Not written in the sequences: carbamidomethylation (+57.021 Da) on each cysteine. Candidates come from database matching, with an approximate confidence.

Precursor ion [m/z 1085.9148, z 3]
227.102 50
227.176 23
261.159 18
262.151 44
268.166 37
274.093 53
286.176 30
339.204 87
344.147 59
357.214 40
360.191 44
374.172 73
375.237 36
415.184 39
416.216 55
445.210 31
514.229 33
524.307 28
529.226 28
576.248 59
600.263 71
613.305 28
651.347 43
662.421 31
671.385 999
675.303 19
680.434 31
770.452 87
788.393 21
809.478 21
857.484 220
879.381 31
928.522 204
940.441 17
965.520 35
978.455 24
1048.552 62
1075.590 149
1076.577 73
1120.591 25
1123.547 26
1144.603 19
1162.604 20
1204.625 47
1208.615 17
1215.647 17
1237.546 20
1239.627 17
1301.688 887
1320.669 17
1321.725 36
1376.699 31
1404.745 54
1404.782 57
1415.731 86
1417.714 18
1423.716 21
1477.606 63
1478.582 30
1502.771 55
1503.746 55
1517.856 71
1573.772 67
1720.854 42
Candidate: IATAPLIEAVDNLTIFASNPEFASVPAQISR - 99%
Theoretical neutral mass: 3254.7187 Da; Matched intensity: 75%; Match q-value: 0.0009; Protein match: Talin-2 isoform X1 (tln2a, A0A8M3B183); Species: Danio rerio
Peak labels:
227.102 50 int PE
227.176 23 int LI
261.159 18 int IF
262.151 44 y(2)
268.166 37 b(3)-H2O
274.093 53 ?
286.176 30 b(3)
339.204 87 b(4)-H2O
344.147 59 ?
357.214 40 b(4)
360.191 44 ?
374.172 73 int PEF
375.237 36 y(3)
415.184 39 int EAVD
416.216 55 ?
445.210 31 int PEFA
514.229 33 ?
524.307 28 int PLIEA
529.226 28 ?
576.248 59 ?
600.263 71 ?
613.305 28 ?
651.347 43 y(12)(2+)
662.421 31 b(7)-H2O
671.385 999 y(6)
675.303 19 ?
680.434 31 b(7)
770.452 87 y(7)
788.393 21 ?
809.478 21 b(8)
857.484 220 y(8)
879.381 31 ?
928.522 204 y(9)
940.441 17 ?
965.520 35 ?
978.455 24 ?
1048.552 62 ?
1075.590 149 y(10)
1076.577 73 ?
1120.591 25 ?
1123.547 26 ?
1144.603 19 ?
1162.604 20 ?
1204.625 47 y(11)
1208.615 17 ?
1215.647 17 ?
1237.546 20 ?
1239.627 17 ?
1301.688 887 y(12)
1320.669 17 ?
1321.725 36 b(13)
1376.699 31 ?
1404.745 54 ?
1404.782 57 b(14)-H2O
1415.731 86 y(13)
1417.714 18 ?
1423.716 21 ?
1477.606 63 ?
1478.582 30 ?
1502.771 55 y(14)
1503.746 55 ?
1517.856 71 b(15)-H2O
1573.772 67 ?
1720.854 42 y(16)

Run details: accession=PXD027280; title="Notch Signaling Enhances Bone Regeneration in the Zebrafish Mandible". Derived from Danio rerio. Homogenized mandible tissue protein (200 µg) digested by FASP with LysC and trypsin, C18 desalted; nanoUPLC 180 min reversed-phase gradient on Q Exactive HF, positive ESI, Top15 data-dependent HCD. Enzymatic digestion was performed using trypsin. MS instrument: Q Exactive HF. Note that fragments of known charge are reported as if singly charged.